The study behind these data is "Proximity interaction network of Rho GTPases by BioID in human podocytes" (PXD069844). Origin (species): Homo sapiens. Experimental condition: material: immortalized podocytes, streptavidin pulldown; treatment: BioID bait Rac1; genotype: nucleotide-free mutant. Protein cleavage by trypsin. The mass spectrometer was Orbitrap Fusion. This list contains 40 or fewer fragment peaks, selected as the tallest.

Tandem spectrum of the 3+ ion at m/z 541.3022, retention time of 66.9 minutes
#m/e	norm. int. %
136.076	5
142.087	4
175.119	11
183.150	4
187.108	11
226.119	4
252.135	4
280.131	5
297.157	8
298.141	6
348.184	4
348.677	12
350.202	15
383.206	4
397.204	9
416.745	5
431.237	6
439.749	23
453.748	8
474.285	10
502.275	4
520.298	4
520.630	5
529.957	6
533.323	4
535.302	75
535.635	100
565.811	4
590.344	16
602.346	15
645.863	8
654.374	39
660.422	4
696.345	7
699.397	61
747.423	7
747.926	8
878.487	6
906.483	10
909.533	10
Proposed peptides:
1. QK(+58.01)QNRPIPQWIR - 75%
Peak annotations: parent-NH3+++ 535.635; parent-H2O+++ 535.302; y5+ 699.397; y10++ 654.374; y9++ 590.344; y5++ 350.202; y4+ 602.346; b5-NH3++ 348.677; y1+ 175.119; y7+ 909.533; y3+ 474.285; b7-NH3+ 906.483; b6-NH3++ 397.204; y10-NH3++ 645.863; y11++ iso1 747.926; b7-NH3++ 453.748; b2-H2O+ 297.157; y11++ 747.423; b5-NH3+ 696.345; b2-NH3+ 298.141; b9-H2O++ 565.811; y8++ 533.323; b5-H2O++ 348.184; b8-NH3++ 502.275; int PQ 226.119